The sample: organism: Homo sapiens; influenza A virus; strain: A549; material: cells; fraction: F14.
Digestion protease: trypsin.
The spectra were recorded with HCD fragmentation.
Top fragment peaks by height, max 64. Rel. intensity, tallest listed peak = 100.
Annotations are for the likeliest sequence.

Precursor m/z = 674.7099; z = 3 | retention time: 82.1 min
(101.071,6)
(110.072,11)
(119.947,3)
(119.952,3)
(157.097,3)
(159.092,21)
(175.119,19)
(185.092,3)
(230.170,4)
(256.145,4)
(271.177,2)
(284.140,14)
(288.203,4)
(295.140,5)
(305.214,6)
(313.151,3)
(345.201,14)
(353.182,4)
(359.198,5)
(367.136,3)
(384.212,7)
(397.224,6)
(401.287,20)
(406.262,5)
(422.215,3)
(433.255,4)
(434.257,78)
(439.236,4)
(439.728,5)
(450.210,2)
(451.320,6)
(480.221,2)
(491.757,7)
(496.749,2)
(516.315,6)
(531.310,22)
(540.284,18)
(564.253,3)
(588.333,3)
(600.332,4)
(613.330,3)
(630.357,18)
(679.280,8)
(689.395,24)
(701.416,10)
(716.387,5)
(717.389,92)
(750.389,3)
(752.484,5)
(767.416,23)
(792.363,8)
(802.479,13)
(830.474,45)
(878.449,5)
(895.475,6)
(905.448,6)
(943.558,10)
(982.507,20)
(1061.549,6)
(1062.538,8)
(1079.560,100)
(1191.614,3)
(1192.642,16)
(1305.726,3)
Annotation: y9 at 1079.560 | b3 at 717.389 | b1 at 434.257 | b4 at 830.474 | a3 at 689.395 | y6 at 767.416 | b2 at 531.310 | Imm-W at 159.092 | y3 at 401.287 | y8 at 982.507 | y1 at 175.119 | y9 2+ at 540.284 | y5 at 630.357 | y10 at 1192.642 | internal PW at 284.140 | a4 at 802.479 | Imm-H at 110.072 | b5 at 943.558 | internal PSQHND at 679.280 | y9-NH3 at 1062.538 | y8 2+ at 491.757 | y6 2+ at 384.212 | y7 at 895.475 | Imm-Q at 101.071 | y4 at 516.315 | y9-H2O at 1061.549 | internal PWL at 397.224 | tag ion at 305.214 | y7-NH3 at 878.449 | a1 at 406.262 | internal PSQ-H2O at 295.140 | y7-NH3 2+ at 439.728 | internal PW-CO at 256.145 | y7-H2O 2+ at 439.236 | y2 at 288.203 | internal PS at 185.092 | internal PSQ at 313.151 | y11 at 1305.726 | internal PS-CO at 157.097 | internal HND at 367.136 | internal PSQHN at 564.253 | y5-NH3 at 613.330 | y6-NH3 at 750.389 | internal HNDI at 480.221 | y2-NH3 at 271.177 | internal PSQH at 450.210
Peptide matches:
#1 (+304.21)-EPWLLPSQHNDIIR, probability 0.99
Modifications: a TMTpro tag on the N-terminus; Formula: C86[13C]7H145N23[15N]2O25; From protein: Neutral alpha-glucosidase AB (GANAB, Q14697); Residues: 685-698; Species: Homo sapiens